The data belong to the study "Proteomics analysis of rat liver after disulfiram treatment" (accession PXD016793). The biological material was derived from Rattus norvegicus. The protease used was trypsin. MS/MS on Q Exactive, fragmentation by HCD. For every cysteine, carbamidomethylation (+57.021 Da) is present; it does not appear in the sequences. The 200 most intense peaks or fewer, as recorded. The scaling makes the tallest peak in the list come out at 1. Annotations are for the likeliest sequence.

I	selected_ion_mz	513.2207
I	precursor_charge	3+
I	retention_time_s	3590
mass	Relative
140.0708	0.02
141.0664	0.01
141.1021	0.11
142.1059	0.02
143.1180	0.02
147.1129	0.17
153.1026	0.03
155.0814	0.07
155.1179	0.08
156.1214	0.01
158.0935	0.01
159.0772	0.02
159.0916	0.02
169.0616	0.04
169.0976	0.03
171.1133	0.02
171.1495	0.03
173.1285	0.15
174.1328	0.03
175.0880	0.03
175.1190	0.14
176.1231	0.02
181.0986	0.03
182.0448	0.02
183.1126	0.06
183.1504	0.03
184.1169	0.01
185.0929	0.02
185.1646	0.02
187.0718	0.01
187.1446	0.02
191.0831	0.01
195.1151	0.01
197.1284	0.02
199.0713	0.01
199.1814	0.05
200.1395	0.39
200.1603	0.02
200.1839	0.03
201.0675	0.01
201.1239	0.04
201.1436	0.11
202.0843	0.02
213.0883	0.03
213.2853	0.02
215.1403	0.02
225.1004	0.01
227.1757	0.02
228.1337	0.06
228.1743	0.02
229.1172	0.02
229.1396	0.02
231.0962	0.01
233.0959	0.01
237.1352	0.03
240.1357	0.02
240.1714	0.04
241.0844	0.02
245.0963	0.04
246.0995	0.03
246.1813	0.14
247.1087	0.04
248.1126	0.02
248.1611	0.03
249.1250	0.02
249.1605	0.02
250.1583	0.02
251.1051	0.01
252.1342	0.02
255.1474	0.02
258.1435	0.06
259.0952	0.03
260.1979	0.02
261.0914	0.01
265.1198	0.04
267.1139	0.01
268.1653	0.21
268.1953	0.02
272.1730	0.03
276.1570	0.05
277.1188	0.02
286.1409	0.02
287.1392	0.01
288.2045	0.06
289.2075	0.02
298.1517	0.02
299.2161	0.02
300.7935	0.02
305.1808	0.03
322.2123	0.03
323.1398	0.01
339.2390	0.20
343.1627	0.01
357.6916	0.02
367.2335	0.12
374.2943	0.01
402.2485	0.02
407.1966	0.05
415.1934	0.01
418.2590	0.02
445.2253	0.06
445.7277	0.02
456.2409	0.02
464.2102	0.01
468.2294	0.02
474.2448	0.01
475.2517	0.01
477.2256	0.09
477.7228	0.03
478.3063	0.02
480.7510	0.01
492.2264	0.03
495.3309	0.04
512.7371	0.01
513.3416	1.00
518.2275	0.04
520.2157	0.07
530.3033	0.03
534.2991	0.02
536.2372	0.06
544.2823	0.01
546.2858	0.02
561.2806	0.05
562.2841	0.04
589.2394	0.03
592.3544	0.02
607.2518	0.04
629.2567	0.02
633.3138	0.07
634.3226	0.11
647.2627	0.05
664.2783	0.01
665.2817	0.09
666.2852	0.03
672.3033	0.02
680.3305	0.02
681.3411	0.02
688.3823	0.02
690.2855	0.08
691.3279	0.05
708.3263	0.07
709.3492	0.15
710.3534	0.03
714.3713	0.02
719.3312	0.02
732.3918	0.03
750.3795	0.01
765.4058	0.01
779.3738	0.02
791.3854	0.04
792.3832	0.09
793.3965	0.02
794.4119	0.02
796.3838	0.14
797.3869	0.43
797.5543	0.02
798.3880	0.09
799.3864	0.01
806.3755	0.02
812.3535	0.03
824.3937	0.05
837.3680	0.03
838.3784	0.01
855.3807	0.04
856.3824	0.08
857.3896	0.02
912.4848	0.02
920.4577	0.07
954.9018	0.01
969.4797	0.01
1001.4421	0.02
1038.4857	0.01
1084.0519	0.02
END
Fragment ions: 147.1129 y1+; 276.1570 y2+; 407.1966 y3+; 536.2372 y4+; 665.2817 y5+; 812.3535 y6+; 187.0718 b2+; 258.1435 y2-H2O+; 518.2275 y4-H2O+; 647.2627 y5-H2O+; 169.0616 b2-H2O+; 520.2157 b5-H2O+; 607.2518 b6-H2O+; 159.0772 a2+; 666.2852 y5+ M+1
Proposed peptide: EGDVHSTFEEMEK, 90%
Modified residues: none | Calculated monoisotopic mass: 1536.6402 Da | Intensity explained: 10% | Bond coverage: 7 of 12 | Protein match: 3-oxoacyl-[acyl-carrier-protein] reductase (Cbr4, Q7TS56) | Protein's organism: Rattus norvegicus | Order taken from the database: E1-G2, D3-T7